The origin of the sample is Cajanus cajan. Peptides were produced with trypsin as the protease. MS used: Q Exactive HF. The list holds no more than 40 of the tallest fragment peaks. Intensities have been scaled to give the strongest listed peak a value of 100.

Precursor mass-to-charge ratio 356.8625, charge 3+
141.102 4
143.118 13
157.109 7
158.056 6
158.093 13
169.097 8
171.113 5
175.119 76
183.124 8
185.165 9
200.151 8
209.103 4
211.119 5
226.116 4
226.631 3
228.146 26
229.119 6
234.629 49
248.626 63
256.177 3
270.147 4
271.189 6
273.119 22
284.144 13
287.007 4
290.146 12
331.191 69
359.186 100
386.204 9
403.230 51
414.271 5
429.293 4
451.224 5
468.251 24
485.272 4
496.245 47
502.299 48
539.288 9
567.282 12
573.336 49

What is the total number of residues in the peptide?
It contains 9 residues.

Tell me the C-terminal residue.
Arginine (R).

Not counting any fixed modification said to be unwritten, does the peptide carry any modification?
Nope.

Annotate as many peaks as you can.
143.118	internal-AV-CO
157.109	y1-H2O
158.093	y1-NH3
171.113	internal-AV
175.119	y1
200.151	a2
209.103	internal-HA
211.119	b2-NH3
228.146	b2
229.119	internal-ID
248.626	b4 2+
273.119	y2-NH3
284.144	b5 2+
290.146	y2
331.191	a3
359.186	b3
386.204	y3-NH3
403.230	y3
468.251	a4
485.272	y4-NH3
496.245	b4
502.299	y4
539.288	a5
567.282	b5
573.336	y5

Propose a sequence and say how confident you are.
RAMHAVIDR [99%]

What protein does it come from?
Ribulose bisphosphate carboxylase large chain (rbcL, O63094), residues 295 to 303 (not unique: other genes encoding it, 1).